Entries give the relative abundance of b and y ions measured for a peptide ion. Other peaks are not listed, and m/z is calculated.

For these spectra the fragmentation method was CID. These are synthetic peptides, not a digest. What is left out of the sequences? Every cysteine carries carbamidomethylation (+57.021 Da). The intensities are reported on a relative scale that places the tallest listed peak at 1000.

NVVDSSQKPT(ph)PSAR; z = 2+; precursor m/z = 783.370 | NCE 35
#1 246.156	30 [y2]
#2 313.187	30 [b3]
#3 333.188	10 [y3]
#4 418.705	20 [y7(2+)]
#5 428.214	40 [b4]
#6 429.719	10 [b8(2+)]
#7 430.241	1000 [y4]
#8 482.734	30 [y8(2+)]
#9 515.246	50 [b5]
#10 569.766	90 [y10(2+)]
#11 602.278	30 [b6]
#12 611.255	150 [y5]
#13 627.280	130 [y11(2+)]
#14 660.795	10 [b12(2+)]
#15 676.814	130 [y12(2+)]
#16 708.308	300 [y6]
#17 726.348	420 [y13(2+)]
#18 730.337	140 [b7]
#19 836.403	60 [y7]
#20 858.432	140 [b8]
#21 964.461	50 [y8]
#22 1051.493	40 [y9]
#23 1136.498	80 [b10]
#24 1138.525	110 [y10]
#25 1253.552	70 [y11]
#26 1352.621	20 [y12]
#27 1391.620	20 [b13]

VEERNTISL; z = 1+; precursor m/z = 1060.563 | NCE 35
#1 514.262	50 [b4]
#2 628.305	20 [b5]
#3 703.410	210 [y6]
#4 729.353	30 [b6]
#5 832.452	1000 [y7]
#6 842.437	40 [b7]
#7 929.469	60 [b8]

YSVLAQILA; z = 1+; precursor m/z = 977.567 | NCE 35
#1 444.282	50 [y4]
#2 463.255	20 [b4]
#3 515.319	20 [y5]
#4 534.292	30 [b5]
#5 628.403	40 [y6]
#6 662.351	220 [b6]
#7 727.471	20 [y7]
#8 775.435	1000 [b7]
#9 888.519	960 [b8]

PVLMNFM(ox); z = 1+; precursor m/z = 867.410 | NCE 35
#1 310.213	150 [b3]
#2 313.122	260 [y2]
#3 427.165	230 [y3]
#4 441.253	260 [b4]
#5 555.296	340 [b5]
#6 558.205	430 [y4]
#7 671.289	500 [y5]
#8 702.364	1000 [b6]
#9 770.358	20 [y6]

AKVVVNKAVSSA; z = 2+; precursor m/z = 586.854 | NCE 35
#1 177.087	30 [y2]
#2 200.139	260 [b2]
#3 264.119	170 [y3]
#4 281.663	170 [y6(2+)]
#5 299.208	280 [b3]
#6 338.685	10 [y7(2+)]
#7 363.187	20 [y4]
#8 370.245	60 [b7(2+)]
#9 388.219	10 [y8(2+)]
#10 398.276	370 [b4]
#11 405.763	30 [b8(2+)]
#12 434.225	50 [y5]
#13 437.753	10 [y9(2+)]
#14 455.298	260 [b9(2+)]
#15 487.287	30 [y10(2+)]
#16 497.345	390 [b5]
#17 498.814	250 [b10(2+)]
#18 542.330	310 [b11(2+)]
#19 551.335	170 [y11(2+)]
#20 562.320	150 [y6]
#21 611.388	130 [b6]
#22 676.362	530 [y7]
#23 739.482	150 [b7]
#24 775.431	840 [y8]
#25 810.520	170 [b8]
#26 874.499	990 [y9]
#27 909.588	860 [b9]
#28 973.568	1000 [y10]
#29 996.620	130 [b10]

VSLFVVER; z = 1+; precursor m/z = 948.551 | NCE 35
#1 300.192	53 [b3]
#2 304.162	53 [y2]
#3 403.230	93 [y3]
#4 447.260	1000 [b4]
#5 502.298	227 [y4]
#6 546.329	626 [b5]
#7 645.397	213 [b6]
#8 649.367	200 [y5]
#9 762.451	400 [y6]
#10 774.440	93 [b7]
#11 849.483	147 [y7]

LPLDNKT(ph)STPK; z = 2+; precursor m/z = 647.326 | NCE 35
#1 211.144	80 [b2]
#2 244.166	330 [y2]
#3 307.133	50 [y5(2+)]
#4 324.228	150 [b3]
#5 341.200	30 [b6(2+)]
#6 345.213	160 [y3]
#7 371.181	30 [y6(2+)]
#8 428.202	40 [y7(2+)]
#9 431.707	30 [b7(2+)]
#10 432.245	200 [y4]
#11 439.255	340 [b4]
#12 475.223	80 [b8(2+)]
#13 485.716	40 [y8(2+)]
#14 542.258	1000 [y9(2+)]
#15 553.298	270 [b5]
#16 574.273	140 [b10(2+)]
#17 590.784	910 [y10(2+)]
#18 613.259	250 [y5]
#19 681.393	520 [b6]
#20 741.354	40 [y6]
#21 855.397	300 [y7]
#22 862.407	40 [b7]
#23 949.439	120 [b8]
#24 970.424	370 [y8]
#25 1050.487	350 [b9]
#26 1083.508	170 [y9]
#27 1147.539	60 [b10]
#28 1180.561	20 [y10]

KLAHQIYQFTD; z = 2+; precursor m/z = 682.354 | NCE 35
#1 235.092	50 [y2]
#2 242.186	10 [b2]
#3 313.223	20 [b3]
#4 382.161	90 [y3]
#5 427.748	20 [b7(2+)]
#6 450.282	100 [b4]
#7 491.777	110 [b8(2+)]
#8 510.219	90 [y4]
#9 526.246	20 [y8(2+)]
#10 561.764	40 [y9(2+)]
#11 565.311	390 [b9(2+)]
#12 578.341	100 [b5]
#13 615.835	1000 [b10(2+)]
#14 618.306	80 [y10(2+)]
#15 673.283	700 [y5]
#16 691.425	180 [b6]
#17 786.367	130 [y6]
#18 854.488	250 [b7]
#19 914.425	110 [y7]
#20 982.547	310 [b8]
#21 1051.484	60 [y8]
#22 1122.521	30 [y9]
#23 1129.615	150 [b9]
#24 1235.605	20 [y10]

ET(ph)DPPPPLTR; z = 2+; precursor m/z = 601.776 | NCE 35
#1 175.119	50 [y1]
#2 276.167	60 [y2]
#3 292.182	40 [y5(2+)]
#4 311.064	60 [b2]
#5 340.708	70 [y6(2+)]
#6 389.251	840 [y3]
#7 426.091	110 [b3]
#8 446.748	80 [y8(2+)]
#9 486.303	290 [y4]
#10 523.144	60 [b4]
#11 537.255	120 [y9(2+)]
#12 583.356	1000 [y5]
#13 620.196	30 [b5]
#14 680.409	290 [y6]
#15 717.249	30 [b6]
#16 777.462	280 [y7]
#17 814.302	20 [b7]
#18 892.489	30 [y8]
#19 927.386	20 [b8]

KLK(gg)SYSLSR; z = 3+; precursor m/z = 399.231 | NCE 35
#1 175.119	20 [y1]
#2 188.121	30 [y3(2+)]
#3 231.637	140 [y4(2+)]
#4 242.186	140 [b2]
#5 262.151	380 [y2]
#6 286.182	70 [b4(2+)]
#7 313.169	130 [y5(2+)]
#8 356.685	100 [y6(2+)]
#9 367.713	740 [b5(2+)]
#10 375.235	470 [y3]
#11 411.229	190 [b6(2+)]
#12 462.267	1000 [y4]
#13 467.771	190 [b7(2+)]
#14 477.754	60 [y7(2+)]
#15 484.324	120 [b3]
#16 511.287	30 [b8(2+)]
#17 534.296	70 [y8(2+)]
#18 571.356	100 [b4]
#19 625.330	50 [y5]
#20 712.362	30 [y6]
#21 734.420	110 [b5]
#22 821.452	20 [b6]

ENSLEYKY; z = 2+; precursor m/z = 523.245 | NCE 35
#1 182.081	562 [y1]
#2 244.093	62 [b2]
#3 310.176	312 [y2]
#4 331.125	21 [b3]
#5 358.187	21 [y5(2+)]
#6 401.703	83 [y6(2+)]
#7 432.709	1000 [b7(2+)]
#8 444.209	167 [b4]
#9 458.724	104 [y7(2+)]
#10 473.239	438 [y3]
#11 573.251	42 [b5]
#12 602.282	312 [y4]
#13 715.366	62 [y5]
#14 736.315	146 [b6]
#15 802.398	104 [y6]
#16 864.410	688 [b7]